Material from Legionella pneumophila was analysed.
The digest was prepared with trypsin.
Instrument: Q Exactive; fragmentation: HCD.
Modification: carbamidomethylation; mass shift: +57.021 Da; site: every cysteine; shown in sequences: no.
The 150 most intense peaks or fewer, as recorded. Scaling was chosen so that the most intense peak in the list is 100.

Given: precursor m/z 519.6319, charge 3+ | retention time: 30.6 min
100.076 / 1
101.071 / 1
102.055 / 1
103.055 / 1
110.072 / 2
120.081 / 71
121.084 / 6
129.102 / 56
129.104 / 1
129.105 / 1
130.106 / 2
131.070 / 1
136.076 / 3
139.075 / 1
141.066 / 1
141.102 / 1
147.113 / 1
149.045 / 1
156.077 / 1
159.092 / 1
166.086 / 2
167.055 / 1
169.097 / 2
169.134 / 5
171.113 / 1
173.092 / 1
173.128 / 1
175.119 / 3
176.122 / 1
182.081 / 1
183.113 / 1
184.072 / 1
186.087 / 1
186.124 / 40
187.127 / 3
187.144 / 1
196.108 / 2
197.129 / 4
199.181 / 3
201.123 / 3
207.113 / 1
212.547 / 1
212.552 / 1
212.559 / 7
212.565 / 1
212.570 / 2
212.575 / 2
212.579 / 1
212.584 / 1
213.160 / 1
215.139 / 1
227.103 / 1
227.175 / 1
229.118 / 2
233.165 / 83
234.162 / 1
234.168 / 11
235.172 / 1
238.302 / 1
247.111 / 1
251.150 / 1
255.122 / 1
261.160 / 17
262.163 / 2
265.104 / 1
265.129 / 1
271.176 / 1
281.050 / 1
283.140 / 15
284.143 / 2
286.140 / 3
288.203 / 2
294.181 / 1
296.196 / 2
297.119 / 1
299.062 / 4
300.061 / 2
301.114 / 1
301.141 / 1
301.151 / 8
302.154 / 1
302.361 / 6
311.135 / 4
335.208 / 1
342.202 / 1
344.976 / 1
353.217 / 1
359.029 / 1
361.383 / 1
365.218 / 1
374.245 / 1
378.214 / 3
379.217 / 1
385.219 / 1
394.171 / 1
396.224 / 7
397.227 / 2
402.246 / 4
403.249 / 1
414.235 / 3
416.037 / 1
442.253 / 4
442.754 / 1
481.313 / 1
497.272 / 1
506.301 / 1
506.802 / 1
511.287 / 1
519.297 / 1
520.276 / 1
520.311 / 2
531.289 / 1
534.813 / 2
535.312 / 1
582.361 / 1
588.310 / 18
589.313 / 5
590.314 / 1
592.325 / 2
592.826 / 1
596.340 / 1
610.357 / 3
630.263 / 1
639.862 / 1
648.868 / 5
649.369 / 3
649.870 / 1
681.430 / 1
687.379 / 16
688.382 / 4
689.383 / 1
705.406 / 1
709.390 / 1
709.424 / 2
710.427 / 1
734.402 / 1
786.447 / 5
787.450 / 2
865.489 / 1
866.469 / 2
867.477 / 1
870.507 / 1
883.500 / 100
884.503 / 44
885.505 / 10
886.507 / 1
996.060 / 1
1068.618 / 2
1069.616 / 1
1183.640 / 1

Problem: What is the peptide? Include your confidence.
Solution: FILDGKPVVGENIR
Estimated confidence: 99%

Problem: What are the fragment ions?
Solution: 102.055 -> immonium E, 120.081 -> immonium F, 121.084 -> immonium F M+1, 169.134 -> internal PV-CO, 175.119 -> y1, 176.122 -> y1 M+1, 186.124 -> internal GK, 187.127 -> internal GK M+1, 197.129 -> internal PV, 199.181 -> internal IL-CO, 201.123 -> internal LD-CO, 227.175 -> internal IL, 229.118 -> internal LD, 233.165 -> a2, 234.168 -> a2 M+1, 235.172 -> a2 M+2, 261.160 -> b2, 262.163 -> b2 M+1, 271.176 -> y2-NH3, 286.140 -> internal LDG, 288.203 -> y2, 296.196 -> internal PVV, 301.114 -> internal GEN, 301.151 -> internal DGK, 302.154 -> internal DGK M+1, 342.202 -> internal ILD, 353.217 -> internal PVVG, 374.245 -> b3, 385.219 -> y3-NH3, 402.246 -> y3, 403.249 -> y3 M+1, 414.235 -> internal LDGK, 442.253 -> y8 2+, 442.754 -> y8 2+ M+1, 506.301 -> y9 2+, 506.802 -> y9 2+ M+1, 531.289 -> y4, 534.813 -> y10 2+, 535.312 -> y10 2+ M+1, 588.310 -> y5, 589.313 -> y5 M+1, 590.314 -> y5 M+2, 592.325 -> y11 2+, 592.826 -> y11 2+ M+1, 639.862 -> y12-H2O 2+, 648.868 -> y12 2+, 649.369 -> y12 2+ M+1, 649.870 -> y12 2+ M+2, 687.379 -> y6, 688.382 -> y6 M+1, 689.383 -> y6 M+2, 705.406 -> y13 2+, 786.447 -> y7, 787.450 -> y7 M+1, 865.489 -> y8-H2O, 866.469 -> y8-NH3, 867.477 -> y8-NH3 M+1, 870.507 -> b8, 883.500 -> y8, 884.503 -> y8 M+1, 885.505 -> y8 M+2, 886.507 -> y8 M+3, 1068.618 -> y10, 1069.616 -> y10 M+1, 1183.640 -> y11

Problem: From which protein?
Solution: Alpha/beta fold hydrolase (JBJ86_10835, A0AAN5T166), residues 484 to 497 (other genes whose proteins hold it: 5).

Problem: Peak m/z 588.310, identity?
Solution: For m/z 588.310, the assignment is y5: the last 5 residues (GENIR), charge 1+.

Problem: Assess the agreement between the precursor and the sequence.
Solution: Referenced to the computed m/z of 519.6314, the error is +1.1 ppm.

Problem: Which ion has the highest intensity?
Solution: The peak at m/z 883.500 is the ion y8, which here means the last 8 residues (PVVGENIR), charge 1+.